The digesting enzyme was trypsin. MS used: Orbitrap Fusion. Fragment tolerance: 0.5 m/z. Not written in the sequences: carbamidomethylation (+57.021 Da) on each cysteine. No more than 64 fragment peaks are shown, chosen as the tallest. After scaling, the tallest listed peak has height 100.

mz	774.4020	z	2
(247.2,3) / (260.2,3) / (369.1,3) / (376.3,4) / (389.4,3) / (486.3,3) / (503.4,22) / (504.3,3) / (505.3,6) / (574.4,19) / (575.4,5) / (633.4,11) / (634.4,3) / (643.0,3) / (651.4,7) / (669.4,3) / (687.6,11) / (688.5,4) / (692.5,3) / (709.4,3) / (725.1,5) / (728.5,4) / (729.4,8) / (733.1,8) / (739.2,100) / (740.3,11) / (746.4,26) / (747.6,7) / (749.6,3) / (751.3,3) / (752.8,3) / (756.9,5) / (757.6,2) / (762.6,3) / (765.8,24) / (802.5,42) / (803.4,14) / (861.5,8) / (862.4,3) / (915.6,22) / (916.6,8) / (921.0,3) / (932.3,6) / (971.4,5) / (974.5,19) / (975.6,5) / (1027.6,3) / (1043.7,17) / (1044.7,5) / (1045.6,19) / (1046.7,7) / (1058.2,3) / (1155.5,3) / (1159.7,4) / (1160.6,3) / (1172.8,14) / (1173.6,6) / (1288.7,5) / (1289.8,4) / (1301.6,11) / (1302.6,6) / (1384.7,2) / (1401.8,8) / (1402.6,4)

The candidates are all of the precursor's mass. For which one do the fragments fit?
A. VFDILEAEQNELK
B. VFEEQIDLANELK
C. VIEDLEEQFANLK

B; VFEEQIDLANELK. How many b and y ions match? 11 for A, 23 for B and 4 for C.

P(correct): 99%
Marked peaks:
y2 260.2
y3 389.4
y4 503.4
y5 574.4
y6 687.6
y7 802.5
y8 915.6
y9 1043.7
y10 1172.8
y11 1301.6
y11(2+) 651.4
y12(2+) 725.1
b2 247.2
b3 376.3
b4 505.3
b5 633.4
b6 746.4
b7 861.5
b8 974.5
b9 1045.6
b10 1159.7
b11 1288.7
b12 1401.8
y4-NH3 486.3
y6-H2O 669.4
b6-H2O 728.5
b6-NH3 729.4
b9-H2O 1027.6
b12-NH3 1384.7
precursor-H2O(2+) 765.8
y4 13C 504.3
y5 13C 575.4
b5 13C 634.4
y6 13C 688.5
b6 13C 747.6
y7 13C 803.4
b7 13C 862.4
y8 13C 916.6
b8 13C 975.6
y9 13C 1044.7
b9 13C 1046.7
b10 13C 1160.6
y10 13C 1173.6
b11 13C 1289.8
y11 13C 1302.6
b12 13C 1402.6